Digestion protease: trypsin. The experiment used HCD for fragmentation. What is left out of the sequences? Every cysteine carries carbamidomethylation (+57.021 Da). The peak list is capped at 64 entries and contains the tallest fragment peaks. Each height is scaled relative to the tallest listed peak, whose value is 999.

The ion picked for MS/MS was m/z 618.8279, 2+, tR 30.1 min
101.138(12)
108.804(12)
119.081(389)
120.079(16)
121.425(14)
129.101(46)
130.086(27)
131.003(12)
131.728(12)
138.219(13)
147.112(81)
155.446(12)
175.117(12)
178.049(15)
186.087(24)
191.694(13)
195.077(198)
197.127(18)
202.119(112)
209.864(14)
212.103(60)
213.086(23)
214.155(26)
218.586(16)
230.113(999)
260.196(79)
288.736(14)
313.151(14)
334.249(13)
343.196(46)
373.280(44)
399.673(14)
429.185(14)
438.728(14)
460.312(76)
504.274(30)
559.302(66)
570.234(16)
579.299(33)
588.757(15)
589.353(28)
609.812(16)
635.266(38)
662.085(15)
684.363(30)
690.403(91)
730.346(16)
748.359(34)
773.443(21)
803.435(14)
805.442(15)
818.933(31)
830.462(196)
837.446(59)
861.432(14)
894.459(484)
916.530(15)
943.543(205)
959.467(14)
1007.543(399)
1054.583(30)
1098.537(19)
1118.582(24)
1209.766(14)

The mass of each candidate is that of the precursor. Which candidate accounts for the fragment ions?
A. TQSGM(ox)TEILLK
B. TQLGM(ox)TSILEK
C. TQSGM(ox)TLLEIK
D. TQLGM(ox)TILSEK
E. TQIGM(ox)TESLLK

Option: E; peptide: TQIGM(ox)TESLLK. Totals of matched b and y ions: 6 for A, 9 for B, 5 for C, 9 for D and 12 for E.

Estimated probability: 99%
Labelled peaks: 147.11 y1 +K, 260.20 y2 +L, 373.28 y3 +L, 460.31 y4 +S, 589.35 y5 +E, 690.40 y6 +T, 837.45 y7 +M(ox), 894.46 y8 +G, 1007.54 y9 +I, 504.27 y9²⁺, 230.11 b2 +TQ, 343.20 b3 +I, 129.10 y1-H2O, 130.09 y1-NH3, 773.44 y7-CH4SO, 830.46 y8-CH4SO, 438.73 y8-H2O²⁺, 943.54 y9-CH4SO, 1118.58 y10-NH3, 559.30 y10-H2O²⁺, 212.10 b2-H2O, 213.09 b2-NH3, 202.12 a2